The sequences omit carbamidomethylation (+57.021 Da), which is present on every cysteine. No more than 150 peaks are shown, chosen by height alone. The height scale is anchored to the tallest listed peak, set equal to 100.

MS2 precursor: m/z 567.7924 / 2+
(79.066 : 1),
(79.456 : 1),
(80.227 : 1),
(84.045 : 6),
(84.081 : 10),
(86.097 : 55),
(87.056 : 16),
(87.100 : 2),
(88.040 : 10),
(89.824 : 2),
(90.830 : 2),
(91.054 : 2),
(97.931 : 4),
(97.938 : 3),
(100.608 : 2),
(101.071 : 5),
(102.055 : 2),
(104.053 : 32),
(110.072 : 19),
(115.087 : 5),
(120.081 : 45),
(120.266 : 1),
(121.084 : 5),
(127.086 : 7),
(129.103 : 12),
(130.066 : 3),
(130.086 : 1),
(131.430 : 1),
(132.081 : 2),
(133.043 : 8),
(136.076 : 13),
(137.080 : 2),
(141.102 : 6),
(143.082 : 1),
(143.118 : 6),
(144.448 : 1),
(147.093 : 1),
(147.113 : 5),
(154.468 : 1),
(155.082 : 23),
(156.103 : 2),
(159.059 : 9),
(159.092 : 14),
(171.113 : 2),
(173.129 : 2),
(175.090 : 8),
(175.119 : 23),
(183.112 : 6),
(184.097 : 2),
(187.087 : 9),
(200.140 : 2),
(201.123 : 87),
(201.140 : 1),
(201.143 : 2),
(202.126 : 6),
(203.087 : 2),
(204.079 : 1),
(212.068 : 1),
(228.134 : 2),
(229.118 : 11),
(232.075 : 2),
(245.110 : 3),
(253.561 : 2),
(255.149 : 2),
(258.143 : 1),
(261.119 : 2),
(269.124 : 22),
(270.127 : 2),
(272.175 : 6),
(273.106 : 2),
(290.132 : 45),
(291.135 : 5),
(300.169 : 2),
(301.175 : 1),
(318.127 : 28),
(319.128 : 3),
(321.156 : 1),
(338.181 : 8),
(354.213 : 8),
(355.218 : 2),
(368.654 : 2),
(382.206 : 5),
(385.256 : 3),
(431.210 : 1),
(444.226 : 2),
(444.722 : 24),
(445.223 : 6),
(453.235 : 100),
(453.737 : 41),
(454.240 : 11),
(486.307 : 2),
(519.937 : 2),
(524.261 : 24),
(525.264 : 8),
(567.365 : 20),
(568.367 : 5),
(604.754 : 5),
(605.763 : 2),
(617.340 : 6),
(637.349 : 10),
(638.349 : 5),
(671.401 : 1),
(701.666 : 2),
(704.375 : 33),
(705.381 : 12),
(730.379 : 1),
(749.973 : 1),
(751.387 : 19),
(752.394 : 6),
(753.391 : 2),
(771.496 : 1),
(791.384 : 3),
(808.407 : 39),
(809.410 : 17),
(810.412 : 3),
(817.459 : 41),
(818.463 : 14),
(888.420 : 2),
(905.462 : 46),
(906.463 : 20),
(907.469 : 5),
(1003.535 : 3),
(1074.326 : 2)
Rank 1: MWLSMTPLR (probable, 95%)
Mods: none
Chemical formula: C51H83N13O12S2
Calculated monoisotopic mass: 1133.5726 Da
Error: -2.0 ppm
Share of listed intensity explained: 27%
Bonds covered: 7 of 8
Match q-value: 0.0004
Protein: U5 small nuclear ribonucleoprotein 200 kDa helicase (NEMVEDRAFT_v1g158557, A7RH22)
Protein positions: 1122-1130
Residues whose order the peaks leave open: P7-L8
Labelled peaks: 86.097 Imm-L/I, 87.100 Imm-L/I M+1, 104.053 Imm-M, 159.092 Imm-W, 175.119 y1+, 290.132 a2+, 291.135 a2+ M+1, 300.169 y5-H2O++, 318.127 b2+, 319.128 b2+ M+1, 385.256 y3+, 431.210 b3+, 486.307 y4+, 617.340 y5+, 704.375 y6+, 705.381 y6+ M+1, 817.459 y7+, 818.463 y7+ M+1, 1003.535 y8+
Likely interfering peptide: DLPGNLWYR/2 at m/z 567.29, with 229.118 b2+, 338.181 y2+, 524.261 y3+, 637.349 y4+, 751.387 y5+, 808.407 y6+, 905.462 y7+

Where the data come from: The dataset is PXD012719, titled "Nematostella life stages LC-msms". This sample is of Nematostella vectensis origin. Peptides were produced with trypsin as the protease. Peptides were fragmented with HCD and the spectra were recorded on Q Exactive.